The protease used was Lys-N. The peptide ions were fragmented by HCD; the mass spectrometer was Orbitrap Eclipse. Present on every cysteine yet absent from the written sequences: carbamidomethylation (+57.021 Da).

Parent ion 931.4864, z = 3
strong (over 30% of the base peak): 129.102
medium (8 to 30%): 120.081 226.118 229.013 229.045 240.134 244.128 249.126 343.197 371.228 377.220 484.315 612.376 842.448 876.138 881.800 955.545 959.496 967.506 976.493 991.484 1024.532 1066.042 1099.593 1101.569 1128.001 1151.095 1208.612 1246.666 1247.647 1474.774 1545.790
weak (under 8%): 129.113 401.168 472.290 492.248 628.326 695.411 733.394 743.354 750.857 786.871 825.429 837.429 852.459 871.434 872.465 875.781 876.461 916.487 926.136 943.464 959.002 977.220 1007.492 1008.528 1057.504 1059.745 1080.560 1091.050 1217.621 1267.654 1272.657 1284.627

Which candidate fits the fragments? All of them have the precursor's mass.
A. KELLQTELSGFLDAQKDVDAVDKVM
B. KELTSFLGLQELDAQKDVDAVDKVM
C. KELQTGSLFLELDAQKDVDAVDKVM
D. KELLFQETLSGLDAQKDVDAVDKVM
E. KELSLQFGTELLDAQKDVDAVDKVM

Answer: A (KELLQTELSGFLDAQKDVDAVDKVM). Per candidate, the matched b and y ions number 24 for A, 18 for B, 18 for C, 19 for D and 18 for E.

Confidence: very strong, 99%
Peak assignments: 120.081 immonium F, 240.134 b2-H2O, 244.128 int KD, 249.126 y2, 343.197 int LQT, 371.228 b3, 377.220 y3, 401.168 int DVDA, 484.315 b4, 492.248 y4, 612.376 b5, 695.411 b6-H2O, 825.429 b7-NH3, 837.429 b15 2+, 842.448 b7, 876.461 y8, 955.545 b8, 959.002 b17 2+, 959.496 b17 2+ isotope, 991.484 y9, 1008.528 b18 2+, 1066.042 b19 2+, 1091.050 y20 2+, 1099.593 b10, 1101.569 b20 2+, 1151.095 b21 2+, 1208.612 b22 2+, 1246.666 b11, 1247.647 y11, 1272.657 b23 2+, 1474.774 b13, 1545.790 b14